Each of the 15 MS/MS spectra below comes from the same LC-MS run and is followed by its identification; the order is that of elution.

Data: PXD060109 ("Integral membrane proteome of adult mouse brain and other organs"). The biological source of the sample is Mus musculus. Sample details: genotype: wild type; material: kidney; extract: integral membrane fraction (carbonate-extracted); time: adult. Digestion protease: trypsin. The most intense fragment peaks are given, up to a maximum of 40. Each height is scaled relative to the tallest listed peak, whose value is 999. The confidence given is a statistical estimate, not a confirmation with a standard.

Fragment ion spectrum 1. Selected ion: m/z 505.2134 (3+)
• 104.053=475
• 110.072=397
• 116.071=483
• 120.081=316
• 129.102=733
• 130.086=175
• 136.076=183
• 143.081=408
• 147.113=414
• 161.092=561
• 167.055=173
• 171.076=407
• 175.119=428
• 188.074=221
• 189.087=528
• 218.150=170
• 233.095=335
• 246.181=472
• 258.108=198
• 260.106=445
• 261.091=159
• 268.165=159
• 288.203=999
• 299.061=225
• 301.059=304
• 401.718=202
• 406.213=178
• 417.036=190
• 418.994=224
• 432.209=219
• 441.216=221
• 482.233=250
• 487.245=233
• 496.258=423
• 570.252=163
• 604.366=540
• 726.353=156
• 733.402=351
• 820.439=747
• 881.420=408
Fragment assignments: 175.119 -> y1 +R, 288.203 -> y2 +L, 570.252 -> y10^2+, 261.091 -> b2 +ME, 432.209 -> y7-NH3^2+, 233.095 -> a2, 104.053 -> imm M
Assignment: MENGDSM[Oxidation]SDKDLR
Confidence: highly likely, 90%
Intensity explained: 20%; Backbone bonds with an ion: 4 of 12; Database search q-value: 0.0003

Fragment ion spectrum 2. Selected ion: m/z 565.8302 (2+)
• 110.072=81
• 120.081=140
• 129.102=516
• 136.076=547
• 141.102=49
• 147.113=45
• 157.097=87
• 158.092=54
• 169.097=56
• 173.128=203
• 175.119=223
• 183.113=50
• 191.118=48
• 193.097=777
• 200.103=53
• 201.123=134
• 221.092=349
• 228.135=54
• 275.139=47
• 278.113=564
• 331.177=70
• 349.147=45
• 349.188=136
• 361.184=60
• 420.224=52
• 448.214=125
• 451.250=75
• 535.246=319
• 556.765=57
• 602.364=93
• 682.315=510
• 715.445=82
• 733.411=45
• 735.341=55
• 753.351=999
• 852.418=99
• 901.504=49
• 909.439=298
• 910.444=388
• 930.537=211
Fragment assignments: 175.119 -> y1 +R, 602.364 -> y5, 715.445 -> y6 +L, 930.537 -> y8 +SQ, 201.123 -> b2 +TV, 158.092 -> y1-NH3, 183.113 -> b2-H2O, 173.128 -> a2
Assignment: TVSQLTVQVR
Confidence: highly likely, 90%
Intensity explained: 13%; Backbone bonds with an ion: 4 of 9; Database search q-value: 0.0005

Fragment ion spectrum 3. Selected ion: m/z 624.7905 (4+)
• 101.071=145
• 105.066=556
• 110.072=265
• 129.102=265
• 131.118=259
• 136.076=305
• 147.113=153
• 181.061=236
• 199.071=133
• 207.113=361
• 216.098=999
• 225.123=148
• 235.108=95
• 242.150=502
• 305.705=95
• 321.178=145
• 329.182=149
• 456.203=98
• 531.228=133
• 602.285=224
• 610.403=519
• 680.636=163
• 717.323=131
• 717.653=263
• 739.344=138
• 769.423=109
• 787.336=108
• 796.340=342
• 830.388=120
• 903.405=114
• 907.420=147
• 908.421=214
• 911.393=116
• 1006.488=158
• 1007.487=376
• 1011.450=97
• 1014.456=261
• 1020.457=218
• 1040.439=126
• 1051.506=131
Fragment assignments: 147.113 -> y1 +K, 321.178 -> y3 +SS, 602.285 -> y6 +SGH, 739.344 -> y7 +H, 911.393 -> y9 +GD, 456.203 -> y9^2+, 1040.439 -> y10 +E, 796.340 -> y15^2+, 531.228 -> y15^3+, 903.405 -> y17^2+ +TI, 1020.457 -> y19^2+ +SF, 680.636 -> y19^3+, 216.098 -> b2 +SQ, 329.182 -> b3 +L, 129.102 -> y1-H2O, 787.336 -> y15-H2O^2+, 199.071 -> b2-NH3, 1011.450 -> b19-NH3^2+, 207.113 -> int(SF-CO), 235.108 -> int(SF), 242.150 -> int(QL), 101.071 -> imm Q, 110.072 -> imm H
Assignment: SQLQSFTIHEDAVEGDHSGHSSK
Confidence: almost certain, 99%
Intensity explained: 56%; Backbone bonds with an ion: 11 of 22; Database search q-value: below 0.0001

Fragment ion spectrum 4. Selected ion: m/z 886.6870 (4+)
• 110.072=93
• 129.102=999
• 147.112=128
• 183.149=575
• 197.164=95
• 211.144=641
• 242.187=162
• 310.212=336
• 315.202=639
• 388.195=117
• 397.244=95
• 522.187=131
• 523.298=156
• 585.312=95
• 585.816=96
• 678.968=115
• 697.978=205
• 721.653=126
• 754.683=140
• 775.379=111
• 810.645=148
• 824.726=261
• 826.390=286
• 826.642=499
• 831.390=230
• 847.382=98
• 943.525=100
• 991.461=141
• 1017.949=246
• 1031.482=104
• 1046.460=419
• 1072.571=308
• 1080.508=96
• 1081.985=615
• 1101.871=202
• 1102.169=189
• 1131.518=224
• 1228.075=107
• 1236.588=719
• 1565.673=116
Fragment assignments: 147.112 -> y1 +K, 315.202 -> y3 +PA, 523.298 -> y5 +AH, 775.379 -> y7 +HD, 388.195 -> y7^2+, 991.461 -> y9 +SE, 1565.673 -> y15, 847.382 -> y16^2+ +K, 1017.949 -> y19^2+ +PDE, 678.968 -> y19^3+, 1046.460 -> y20^2+ +G, 697.978 -> y20^3+, 1081.985 -> y21^2+ +A, 721.653 -> y21^3+, 1131.518 -> y22^2+ +V, 754.683 -> y22^3+, 1236.588 -> y24^2+ +PL, 824.726 -> y24^3+, 826.390 -> y32^4+, 242.187 -> b2 +KI, 943.525 -> b9, 1072.571 -> b10 +E, 585.312 -> b11^2+ +P, 1031.482 -> b30^3+, 129.102 -> y1-H2O, 1228.075 -> y24-NH3^2+, 183.149 -> int(IP-CO), 211.144 -> int(IP), 310.212 -> int(PIV), 397.244 -> int(PIVS), 110.072 -> imm H, 585.816 -> b11^2+ iso1, 826.642 -> y32^4+ iso1
Assignment: KIPIVSSM[Oxidation]AEPLVAGPDEKGETSAESEHDAHPAK
Confidence: highly likely, 90%
Intensity explained: 89%; Backbone bonds with an ion: 16 of 33; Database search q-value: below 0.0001

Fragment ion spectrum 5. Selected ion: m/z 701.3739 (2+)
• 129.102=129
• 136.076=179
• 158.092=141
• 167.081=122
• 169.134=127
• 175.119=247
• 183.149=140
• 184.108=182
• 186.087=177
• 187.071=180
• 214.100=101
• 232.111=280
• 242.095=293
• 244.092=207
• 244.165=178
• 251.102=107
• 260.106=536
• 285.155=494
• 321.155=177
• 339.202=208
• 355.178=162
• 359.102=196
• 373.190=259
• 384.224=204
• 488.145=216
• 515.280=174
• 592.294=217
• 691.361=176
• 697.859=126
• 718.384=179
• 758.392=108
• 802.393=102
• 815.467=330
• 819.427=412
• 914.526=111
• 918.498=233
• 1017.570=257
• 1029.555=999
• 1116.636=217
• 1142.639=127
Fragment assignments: 592.294 -> y5, 691.361 -> y6 +V, 819.427 -> y7 +Q, 1029.555 -> y9 +PL, 515.280 -> y9^2+, 1142.639 -> y10 +I, 260.106 -> b2 +QM, 373.190 -> b3 +I, 129.102 -> y1-H2O, 802.393 -> y7-NH3, 242.095 -> b2-H2O, 355.178 -> b3-H2O, 232.111 -> a2, 339.202 -> int(PLQ)
Assignment: QMIPLQVSTQEK
Confidence: highly likely, 90%
Intensity explained: 45%; Backbone bonds with an ion: 5 of 11; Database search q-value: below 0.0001

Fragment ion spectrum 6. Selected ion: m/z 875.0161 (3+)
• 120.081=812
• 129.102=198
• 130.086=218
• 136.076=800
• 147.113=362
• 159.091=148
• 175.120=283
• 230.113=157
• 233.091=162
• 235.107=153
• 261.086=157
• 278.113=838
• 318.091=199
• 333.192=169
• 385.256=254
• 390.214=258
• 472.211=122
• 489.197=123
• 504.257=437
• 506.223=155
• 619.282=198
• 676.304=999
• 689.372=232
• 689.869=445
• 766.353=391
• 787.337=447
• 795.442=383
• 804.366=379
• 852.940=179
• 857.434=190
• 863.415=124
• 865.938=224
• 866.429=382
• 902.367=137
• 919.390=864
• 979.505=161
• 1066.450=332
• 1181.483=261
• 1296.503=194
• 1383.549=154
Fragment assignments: 147.113 -> y1 +K, 333.192 -> y2 +W, 390.214 -> y3 +G, 504.257 -> y4 +N, 619.282 -> y5 +D, 676.304 -> y6 +G, 804.366 -> y7 +Q, 919.390 -> y8 +D, 1066.450 -> y9 +F, 1181.483 -> y10 +D, 1296.503 -> y11 +D, 1383.549 -> y12 +S, 278.113 -> b2 +YN, 506.223 -> b4 +LD, 129.102 -> y1-H2O, 130.086 -> y1-NH3, 787.337 -> y7-NH3, 902.367 -> y8-NH3, 261.086 -> b2-NH3, 489.197 -> b4-NH3, 318.091 -> int(SDD), 120.081 -> imm F, 136.076 -> imm Y, 159.091 -> imm W
Assignment: YNLDEETSSGGSSDDFDQGDNGWK
Confidence: almost certain, 99%
Intensity explained: 70%; Backbone bonds with an ion: 14 of 23; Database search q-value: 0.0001

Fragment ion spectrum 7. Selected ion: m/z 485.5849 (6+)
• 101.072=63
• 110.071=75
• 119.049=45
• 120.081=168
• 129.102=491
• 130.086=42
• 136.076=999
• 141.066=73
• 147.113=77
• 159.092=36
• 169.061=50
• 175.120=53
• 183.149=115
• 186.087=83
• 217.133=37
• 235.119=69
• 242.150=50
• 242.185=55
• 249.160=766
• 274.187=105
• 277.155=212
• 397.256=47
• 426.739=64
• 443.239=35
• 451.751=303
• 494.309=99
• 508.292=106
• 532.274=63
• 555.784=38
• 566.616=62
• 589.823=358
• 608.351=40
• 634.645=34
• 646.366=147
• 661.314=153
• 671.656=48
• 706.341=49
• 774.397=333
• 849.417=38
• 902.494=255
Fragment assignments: 147.113 -> y1 +K, 397.256 -> y3 +HL, 494.309 -> y4 +P, 608.351 -> y5 +N, 426.739 -> y7^2+ +PF, 242.150 -> b2 +IQ, 129.102 -> y1-H2O, 130.086 -> y1-NH3, 242.185 -> y2-H2O, 101.072 -> imm Q, 110.071 -> imm H, 120.081 -> imm F
Assignment: IQEETHHLVEAIREEGGQPFNPHLK
Confidence: highly likely, 90%
Intensity explained: 21%; Backbone bonds with an ion: 6 of 24; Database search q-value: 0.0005
Probably mixed in: YLYIKLEEEVR, charge 3, m/z 485.60; its peaks: 175.120 -> y1, 274.187 -> y2, 277.155 -> b2, 532.274 -> y4, 661.314 -> y5, 774.397 -> y6, 902.494 -> y7

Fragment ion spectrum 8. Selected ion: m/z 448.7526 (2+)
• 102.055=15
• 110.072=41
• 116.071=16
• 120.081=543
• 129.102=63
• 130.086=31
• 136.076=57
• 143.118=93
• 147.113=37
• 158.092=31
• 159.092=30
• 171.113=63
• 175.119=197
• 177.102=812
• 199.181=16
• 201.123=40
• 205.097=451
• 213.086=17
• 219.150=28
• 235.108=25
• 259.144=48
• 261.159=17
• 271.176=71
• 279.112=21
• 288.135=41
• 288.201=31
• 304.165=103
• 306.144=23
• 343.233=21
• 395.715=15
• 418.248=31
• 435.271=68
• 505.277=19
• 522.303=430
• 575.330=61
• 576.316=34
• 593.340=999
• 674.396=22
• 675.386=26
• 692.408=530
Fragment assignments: 175.119 -> y1 +R, 288.201 -> y2 +L, 435.271 -> y3 +F, 522.303 -> y4 +S, 593.340 -> y5 +A, 692.408 -> y6 +V, 205.097 -> b2 +GF, 304.165 -> b3 +V, 158.092 -> y1-NH3, 271.176 -> y2-NH3, 418.248 -> y3-NH3, 505.277 -> y4-NH3, 575.330 -> y5-H2O, 576.316 -> y5-NH3, 674.396 -> y6-H2O, 675.386 -> y6-NH3, 177.102 -> a2, 143.118 -> int(VA-CO), 171.113 -> int(VA), 235.108 -> int(SF), 261.159 -> int(FL), 288.135 -> int(ASF-H2O), 306.144 -> int(ASF), 120.081 -> imm F
Assignment: GFVASFLR
Confidence: almost certain, 99%
Intensity explained: 91%; Backbone bonds with an ion: 6 of 7; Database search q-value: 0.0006

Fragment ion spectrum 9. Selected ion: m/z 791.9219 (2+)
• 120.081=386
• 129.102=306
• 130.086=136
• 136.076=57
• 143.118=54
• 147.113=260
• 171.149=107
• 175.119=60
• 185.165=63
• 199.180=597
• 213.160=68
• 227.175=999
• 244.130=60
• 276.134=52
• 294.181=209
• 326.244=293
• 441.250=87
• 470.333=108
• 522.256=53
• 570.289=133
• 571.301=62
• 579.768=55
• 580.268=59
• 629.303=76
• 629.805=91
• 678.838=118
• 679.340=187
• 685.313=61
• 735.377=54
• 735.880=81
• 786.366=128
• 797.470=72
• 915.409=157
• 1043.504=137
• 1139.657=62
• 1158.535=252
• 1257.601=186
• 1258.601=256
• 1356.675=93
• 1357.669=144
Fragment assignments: 147.113 -> y1 +K, 294.181 -> y2 +F, 441.250 -> y3 +F, 570.289 -> y4 +E, 685.313 -> y5 +D, 786.366 -> y6 +T, 915.409 -> y7 +E, 1043.504 -> y8 +K, 522.256 -> y8^2+, 1158.535 -> y9 +D, 579.768 -> y9^2+, 1257.601 -> y10 +V, 629.303 -> y10^2+, 1356.675 -> y11 +V, 678.838 -> y11^2+, 735.377 -> y12^2+ +L, 227.175 -> b2 +LL, 326.244 -> b3 +V, 797.470 -> b7, 129.102 -> y1-H2O, 130.086 -> y1-NH3, 199.180 -> a2, 185.165 -> int(LV-CO), 213.160 -> int(LV), 244.130 -> int(DK), 120.081 -> imm F, 580.268 -> y9^2+ iso1, 629.805 -> y10^2+ iso1, 679.340 -> y11^2+ iso1, 735.880 -> y12^2+ iso1, 1258.601 -> y10 iso1, 1357.669 -> y11 iso1
Assignment: LLVVDKETDEFFK
Confidence: almost certain, 99%
Intensity explained: 91%; Backbone bonds with an ion: 12 of 12; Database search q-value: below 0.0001

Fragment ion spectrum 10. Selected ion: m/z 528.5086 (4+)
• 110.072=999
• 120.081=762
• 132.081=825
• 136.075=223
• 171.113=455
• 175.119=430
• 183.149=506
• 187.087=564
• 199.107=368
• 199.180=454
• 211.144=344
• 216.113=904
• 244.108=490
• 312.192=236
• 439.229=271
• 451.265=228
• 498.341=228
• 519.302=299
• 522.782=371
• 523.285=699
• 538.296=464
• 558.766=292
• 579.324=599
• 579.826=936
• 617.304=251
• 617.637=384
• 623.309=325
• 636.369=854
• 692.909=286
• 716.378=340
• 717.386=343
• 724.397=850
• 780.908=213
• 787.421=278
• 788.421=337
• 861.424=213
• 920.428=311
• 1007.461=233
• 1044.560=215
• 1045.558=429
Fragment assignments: 175.119 -> y1 +R, 439.229 -> y3 +YT, 538.296 -> y4 +V, 724.397 -> y6 +SV, 780.908 -> y13^2+, 623.309 -> y15^3+ +FC[Carbamidomethyl], 244.108 -> b2 +GW, 216.113 -> a2, 110.072 -> imm H, 120.081 -> imm F, 136.075 -> imm Y
Assignment: GWFC[Carbamidomethyl]LLRDDSHSVVYTR
Confidence: highly likely, 90%
Intensity explained: 33%; Backbone bonds with an ion: 6 of 16; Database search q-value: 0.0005
Probably mixed in: TPILLGSLAHQIYR, charge 3, m/z 527.98; its peaks: 199.107 -> b2, 312.192 -> b3, 451.265 -> y3, 579.324 -> y4, 716.378 -> y5, 787.421 -> y6, 1044.560 -> y9

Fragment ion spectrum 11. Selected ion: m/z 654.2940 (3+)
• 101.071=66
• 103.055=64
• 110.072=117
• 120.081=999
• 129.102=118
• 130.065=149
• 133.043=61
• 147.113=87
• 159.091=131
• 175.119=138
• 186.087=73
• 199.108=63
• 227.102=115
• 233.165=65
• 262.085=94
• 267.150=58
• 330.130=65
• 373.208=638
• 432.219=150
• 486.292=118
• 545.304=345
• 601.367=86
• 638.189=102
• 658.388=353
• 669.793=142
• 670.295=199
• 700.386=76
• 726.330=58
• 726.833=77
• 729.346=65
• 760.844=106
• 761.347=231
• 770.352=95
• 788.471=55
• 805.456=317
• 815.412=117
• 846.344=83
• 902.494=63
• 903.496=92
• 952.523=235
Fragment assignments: 175.119 -> y1 +R, 432.219 -> y3 +QE, 545.304 -> y4 +I, 658.388 -> y5 +L, 805.456 -> y6 +F, 952.523 -> y7 +F, 262.085 -> b2 +TC[Carbamidomethyl], 638.189 -> b5 +C[Carbamidomethyl]TD, 186.087 -> int(GQ), 101.071 -> imm Q, 120.081 -> imm F, 133.043 -> imm C(cam), 159.091 -> imm W
Assignment: TC[Carbamidomethyl]C[Carbamidomethyl]TDWGQFFLIQER
Confidence: almost certain, 99%
Intensity explained: 49%; Backbone bonds with an ion: 8 of 14; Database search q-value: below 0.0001
Probably mixed in: KGM[Oxidation]DYLFSQHDLSFLDDVIPEK, charge 4, m/z 654.07; its peaks: 147.113 -> y1, 373.208 -> y3, 486.292 -> y4, 700.386 -> y6, 815.412 -> y7

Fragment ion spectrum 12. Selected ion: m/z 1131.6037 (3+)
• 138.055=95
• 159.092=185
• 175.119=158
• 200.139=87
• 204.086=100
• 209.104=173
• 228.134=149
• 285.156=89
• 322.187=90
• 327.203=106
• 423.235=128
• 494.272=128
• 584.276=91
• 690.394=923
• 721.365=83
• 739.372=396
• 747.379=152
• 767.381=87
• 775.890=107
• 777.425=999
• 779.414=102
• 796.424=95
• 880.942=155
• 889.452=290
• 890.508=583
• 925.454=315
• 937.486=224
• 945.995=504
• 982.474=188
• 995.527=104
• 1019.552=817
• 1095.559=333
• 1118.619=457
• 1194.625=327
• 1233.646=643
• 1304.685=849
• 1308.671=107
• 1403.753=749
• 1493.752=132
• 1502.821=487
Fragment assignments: 175.119 -> y1 +R, 322.187 -> y2 +F, 423.235 -> y3 +T, 494.272 -> y4 +A, 690.394 -> y6 +PV, 777.425 -> y7 +S, 890.508 -> y8 +L, 1019.552 -> y9 +E, 1118.619 -> y10 +V, 1233.646 -> y11 +D, 1304.685 -> y12 +A, 1403.753 -> y13 +V, 1502.821 -> y14 +V, 209.104 -> b2 +AH, 739.372 -> b8, 925.454 -> b9 +W, 982.474 -> b10 +G, 1095.559 -> b11 +L, 1194.625 -> b12 +V, 1308.671 -> b13 +N, 1493.752 -> b15 +NA, 747.379 -> b15^2+, 775.890 -> b16^2+ +G, 889.452 -> b18^2+ +LN, 945.995 -> b19^2+ +I, 995.527 -> b20^2+ +V, 721.365 -> b8-H2O, 767.381 -> b16-NH3^2+, 880.942 -> b18-NH3^2+, 937.486 -> b19-NH3^2+, 200.139 -> int(LN-CO), 228.134 -> int(LN), 285.156 -> int(GLN), 327.203 -> int(LVN), 159.092 -> imm W
Assignment: AHTASTGLWGLVNNAGLNIVVADVELSPVATFR
Confidence: almost certain, 99%
Intensity explained: 96%; Backbone bonds with an ion: 23 of 32; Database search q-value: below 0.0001

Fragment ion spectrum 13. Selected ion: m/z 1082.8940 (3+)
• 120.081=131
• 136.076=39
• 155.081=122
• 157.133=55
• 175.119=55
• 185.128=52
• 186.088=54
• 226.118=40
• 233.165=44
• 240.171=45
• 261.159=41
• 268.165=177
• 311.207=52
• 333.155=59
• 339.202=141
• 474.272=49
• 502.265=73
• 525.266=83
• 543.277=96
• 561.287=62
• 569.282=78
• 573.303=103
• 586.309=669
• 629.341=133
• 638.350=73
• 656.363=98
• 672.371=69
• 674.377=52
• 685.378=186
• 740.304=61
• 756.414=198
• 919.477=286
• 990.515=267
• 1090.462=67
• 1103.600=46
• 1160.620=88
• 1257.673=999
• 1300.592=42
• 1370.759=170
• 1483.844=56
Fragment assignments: 175.119 -> y1 +R, 586.309 -> y4 +PQW, 685.378 -> y5 +V, 756.414 -> y6 +A, 919.477 -> y7 +Y, 990.515 -> y8 +A, 1103.600 -> y9 +L, 1160.620 -> y10 +G, 1257.673 -> y11 +P, 629.341 -> y11^2+, 1370.759 -> y12 +L, 1483.844 -> y13 +I, 185.128 -> b2 +AI, 561.287 -> b6, 674.377 -> b7 +I, 569.282 -> y4-NH3, 543.277 -> b6-H2O, 656.363 -> b7-H2O, 1300.592 -> b12-H2O, 157.133 -> a2, 155.081 -> int(PG), 186.088 -> int(GQ), 226.118 -> int(PQ), 233.165 -> int(FI-CO), 261.159 -> int(FI), 268.165 -> int(LPG), 333.155 -> int(GQF), 339.202 -> int(PGLA), 502.265 -> int(PGLAY), 573.303 -> int(PGLAYA), 120.081 -> imm F, 136.076 -> imm Y
Assignment: AISSTTIGYC[Carbamidomethyl]YTIGQFILPGLAYAVPQWR
Confidence: almost certain, 99%
Intensity explained: 90%; Backbone bonds with an ion: 14 of 28; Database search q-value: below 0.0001

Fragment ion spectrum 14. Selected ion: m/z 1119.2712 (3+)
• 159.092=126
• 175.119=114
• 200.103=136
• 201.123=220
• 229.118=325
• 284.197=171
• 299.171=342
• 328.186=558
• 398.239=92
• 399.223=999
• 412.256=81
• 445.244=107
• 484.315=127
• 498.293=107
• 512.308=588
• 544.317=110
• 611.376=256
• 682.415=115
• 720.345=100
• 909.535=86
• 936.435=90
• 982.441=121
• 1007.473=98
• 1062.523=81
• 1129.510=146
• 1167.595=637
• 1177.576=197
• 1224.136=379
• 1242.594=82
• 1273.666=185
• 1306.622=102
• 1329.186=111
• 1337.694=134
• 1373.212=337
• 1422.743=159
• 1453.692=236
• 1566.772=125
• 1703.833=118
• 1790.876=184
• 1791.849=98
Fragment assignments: 175.119 -> y1 +R, 936.435 -> y8, 1007.473 -> y9 +A, 1177.576 -> y11 +GL, 1306.622 -> y12 +E, 1453.692 -> y13 +F, 1566.772 -> y14 +L, 1703.833 -> y15 +H, 1790.876 -> y16 +S, 1062.523 -> y19^2+ +YAV, 1167.595 -> y21^2+ +PI, 1224.136 -> y22^2+ +I, 1273.666 -> y23^2+ +V, 1337.694 -> y24^2+ +Q, 1373.212 -> y25^2+ +A, 1422.743 -> y26^2+ +V, 229.118 -> b2 +DI, 328.186 -> b3 +V, 399.223 -> b4 +A, 512.308 -> b5 +L, 611.376 -> b6 +V, 682.415 -> b7 +A, 909.535 -> b9 +QV, 1329.186 -> y24-NH3^2+, 201.123 -> a2, 484.315 -> a5, 200.103 -> int(AQ), 284.197 -> int(IVA), 299.171 -> int(VAQ), 398.239 -> int(VAQV), 412.256 -> int(LVAQ), 445.244 -> int(PIYA)
Assignment: DIVALVAQVIPIYAVSHLFEGLAC[Carbamidomethyl]TC[Carbamidomethyl]GGILR
Confidence: almost certain, 99%
Intensity explained: 89%; Backbone bonds with an ion: 19 of 30; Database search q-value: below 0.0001

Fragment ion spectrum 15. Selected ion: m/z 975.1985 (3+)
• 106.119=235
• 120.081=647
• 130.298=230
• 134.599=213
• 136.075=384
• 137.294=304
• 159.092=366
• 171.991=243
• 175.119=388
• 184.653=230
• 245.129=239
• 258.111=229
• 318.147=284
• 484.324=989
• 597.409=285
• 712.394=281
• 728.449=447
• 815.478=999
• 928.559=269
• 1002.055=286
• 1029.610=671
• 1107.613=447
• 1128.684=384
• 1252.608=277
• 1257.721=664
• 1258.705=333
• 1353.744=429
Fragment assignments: 175.119 -> y1 +R, 484.324 -> y4 +PLV, 597.409 -> y5 +L, 728.449 -> y6 +M, 815.478 -> y7 +S, 928.559 -> y8 +L, 1029.610 -> y9 +T, 1128.684 -> y10 +V, 1257.721 -> y11 +E, 1258.705 -> y23-NH3^2+, 120.081 -> imm F
Assignment: QDFAHVLDVNLLGMIEVTLSMLPLVR
Confidence: highly likely, 90%
Intensity explained: 57%; Backbone bonds with an ion: 9 of 25; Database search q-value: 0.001